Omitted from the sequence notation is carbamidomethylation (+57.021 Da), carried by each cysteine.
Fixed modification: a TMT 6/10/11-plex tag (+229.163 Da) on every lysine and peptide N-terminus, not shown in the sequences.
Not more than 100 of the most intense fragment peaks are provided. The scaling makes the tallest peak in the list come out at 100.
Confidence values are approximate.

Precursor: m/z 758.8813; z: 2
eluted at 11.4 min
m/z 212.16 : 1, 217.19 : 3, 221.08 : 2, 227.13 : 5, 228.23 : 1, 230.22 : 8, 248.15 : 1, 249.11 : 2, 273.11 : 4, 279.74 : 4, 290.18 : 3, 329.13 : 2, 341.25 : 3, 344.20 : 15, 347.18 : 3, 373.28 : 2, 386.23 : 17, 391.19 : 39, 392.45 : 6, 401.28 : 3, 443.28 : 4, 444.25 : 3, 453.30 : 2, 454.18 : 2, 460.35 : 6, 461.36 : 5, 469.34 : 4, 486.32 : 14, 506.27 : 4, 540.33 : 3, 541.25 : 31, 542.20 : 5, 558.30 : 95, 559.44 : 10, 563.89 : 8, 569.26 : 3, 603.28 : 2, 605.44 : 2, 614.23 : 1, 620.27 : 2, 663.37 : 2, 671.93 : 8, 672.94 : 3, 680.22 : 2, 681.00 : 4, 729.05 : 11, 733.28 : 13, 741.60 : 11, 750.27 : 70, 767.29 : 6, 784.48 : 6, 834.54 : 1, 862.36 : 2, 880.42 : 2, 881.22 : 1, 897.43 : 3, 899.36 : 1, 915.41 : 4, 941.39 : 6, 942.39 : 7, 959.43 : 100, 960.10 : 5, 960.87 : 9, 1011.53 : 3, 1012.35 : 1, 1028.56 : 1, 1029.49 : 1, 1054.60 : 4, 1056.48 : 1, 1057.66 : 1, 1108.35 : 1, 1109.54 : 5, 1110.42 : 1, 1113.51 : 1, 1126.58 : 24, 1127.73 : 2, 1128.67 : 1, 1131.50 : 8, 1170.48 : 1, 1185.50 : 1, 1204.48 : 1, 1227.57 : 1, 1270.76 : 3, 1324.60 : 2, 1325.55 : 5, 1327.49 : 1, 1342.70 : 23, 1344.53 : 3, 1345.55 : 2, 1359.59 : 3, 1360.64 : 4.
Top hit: RGDPELNDTDR [0.99]
Elemental formula: C58[13C]4H102N19[15N]O24 | Monoisotopic mass: 1515.7480 Da | Precursor error: +0.0 ppm | Share of listed intensity explained: 73% | Cleavages seen: 9 of 10 | From protein: Lactase/phlorizin hydrolase (Lct, F8VPT3) | Location: 1759-1769 | Species: Mus musculus | Precursor neutral mass: 1515.748 Da
What each peak is:
273.11 → y2-NH3+
290.18 → y2+
386.23 → b1+
391.19 → y3+
443.28 → b2+
506.27 → y4+
540.33 → b3-H2O+
541.25 → b3-NH3+
542.20 → b3-NH3+ isotope
558.30 → b3+
559.44 → b3+ isotope
563.89 → b8++
620.27 → y5+
671.93 → b10++
733.28 → y6+
750.27 → parent-H2O++
767.29 → b5-NH3+
784.48 → b5+
880.42 → b6-NH3+
881.22 → b6-NH3+ isotope
897.43 → b6+
941.39 → y8-H2O+
942.39 → y8-NH3+
959.43 → y8+
1011.53 → b7+
1012.35 → b7+ isotope
1109.54 → b8-NH3+
1110.42 → b8-NH3+ isotope
1126.58 → b8+
1127.73 → b8+ isotope
1131.50 → y10+
1227.57 → b9+
1325.55 → b10-NH3+
1342.70 → b10+

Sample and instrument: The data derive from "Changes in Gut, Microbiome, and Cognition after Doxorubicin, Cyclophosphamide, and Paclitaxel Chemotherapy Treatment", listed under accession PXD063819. The sample was sourced from Mus musculus. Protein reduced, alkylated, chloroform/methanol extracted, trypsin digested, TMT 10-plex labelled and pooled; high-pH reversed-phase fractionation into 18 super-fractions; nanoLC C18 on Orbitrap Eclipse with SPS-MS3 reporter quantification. Digest: trypsin. Acquisition was done on Orbitrap Eclipse. Fragment m/z values are accurate only to about 0.5.